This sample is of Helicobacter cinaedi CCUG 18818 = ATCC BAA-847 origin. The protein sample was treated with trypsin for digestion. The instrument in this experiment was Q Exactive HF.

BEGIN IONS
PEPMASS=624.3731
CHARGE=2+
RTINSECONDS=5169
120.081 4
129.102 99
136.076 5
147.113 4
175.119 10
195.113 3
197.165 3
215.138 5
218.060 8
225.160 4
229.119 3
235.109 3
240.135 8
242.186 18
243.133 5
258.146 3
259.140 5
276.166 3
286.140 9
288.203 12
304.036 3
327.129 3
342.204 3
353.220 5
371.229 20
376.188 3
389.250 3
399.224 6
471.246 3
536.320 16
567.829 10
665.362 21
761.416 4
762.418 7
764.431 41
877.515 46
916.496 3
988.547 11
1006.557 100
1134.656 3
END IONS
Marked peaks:
  175.119 y1
  276.166 y2
  389.250 y3
  536.320 y4
  665.362 y5
  764.431 y6
  877.515 y7
  1006.557 y8
  1134.656 y9
  567.829 y9++
  242.186 b2
  371.229 b3
  259.140 y2-NH3
  988.547 y8-H2O
  225.160 b2-NH3
  353.220 b3-H2O
  215.138 int(IT)
  229.119 int(VE)
  240.135 int(KE-H2O)
  243.133 int(EI)
  258.146 int(KE)
  342.204 int(EIV)
  376.188 int(VEF)
  471.246 int(EIVE)
  120.081 Imm-F
Top hit: LKEIVEFITR
Est. probability: 99%
Could also be: n/a
Calculated monoisotopic mass: 1246.7285 Da; Protein: Methyl-accepting chemotaxis protein (HCBAA847_0051, A0AAI8MKM9); Taxon: Helicobacter cinaedi; Observed mass: 1246.732 Da